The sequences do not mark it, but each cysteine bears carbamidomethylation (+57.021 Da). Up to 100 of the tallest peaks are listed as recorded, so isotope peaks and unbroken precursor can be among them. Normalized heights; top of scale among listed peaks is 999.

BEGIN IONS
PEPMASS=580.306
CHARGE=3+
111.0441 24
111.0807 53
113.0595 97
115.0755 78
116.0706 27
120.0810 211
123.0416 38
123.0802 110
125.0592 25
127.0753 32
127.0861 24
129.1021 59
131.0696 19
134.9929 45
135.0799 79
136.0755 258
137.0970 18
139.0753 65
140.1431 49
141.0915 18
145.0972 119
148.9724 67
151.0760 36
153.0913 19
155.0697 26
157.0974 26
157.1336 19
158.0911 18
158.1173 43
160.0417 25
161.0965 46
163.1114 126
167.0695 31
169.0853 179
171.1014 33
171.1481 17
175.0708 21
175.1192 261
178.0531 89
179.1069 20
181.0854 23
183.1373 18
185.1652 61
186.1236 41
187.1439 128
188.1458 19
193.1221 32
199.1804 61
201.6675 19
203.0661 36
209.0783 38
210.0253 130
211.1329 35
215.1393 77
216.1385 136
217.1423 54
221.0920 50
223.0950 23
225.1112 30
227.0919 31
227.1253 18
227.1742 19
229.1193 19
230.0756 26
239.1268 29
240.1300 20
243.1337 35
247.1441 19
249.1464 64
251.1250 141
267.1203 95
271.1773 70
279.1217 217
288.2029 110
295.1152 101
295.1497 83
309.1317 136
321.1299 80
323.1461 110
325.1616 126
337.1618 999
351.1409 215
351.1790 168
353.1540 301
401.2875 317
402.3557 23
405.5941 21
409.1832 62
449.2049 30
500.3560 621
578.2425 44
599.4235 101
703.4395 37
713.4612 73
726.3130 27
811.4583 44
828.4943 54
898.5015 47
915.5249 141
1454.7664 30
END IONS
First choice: YGVEEFVSDNVVILR (0.99)
Elemental formula: C79H123N19O25; Backbone bonds with an ion: 11 of 14; From protein: Circadian clock oscillator protein KaiC (kaiC, Q79PF4); Order not fixed by the main ion series: Y1-G2, V3-E4, F6-V7
Explained peaks:
175.1192 y1
288.2029 y2
401.2875 y3
500.3560 y4
599.4235 y5
713.4612 y6
828.4943 y7
915.5249 y8
221.0920 b2
449.2049 b4
578.2425 b5
158.0911 y1-NH3
271.1773 y2-NH3
898.5015 y8-NH3
120.0810 immonium F
136.0755 immonium Y

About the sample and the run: Species of origin: Synechococcus elongatus PCC 7942 = FACHB-805. Sample details: strain: PCC 7942; material: cells; genotype: sucrose export strain (CscB-SPS); extract: streptavidin-enriched biotinylated proteins; comparison: RpaA-APEX2 bait versus parent strain without fusion. The peptides result from digestion with trypsin. What were the spectra measured on? Q Exactive. Fragment m/z values are singly charged equivalents where a charge could be assigned, and as recorded otherwise.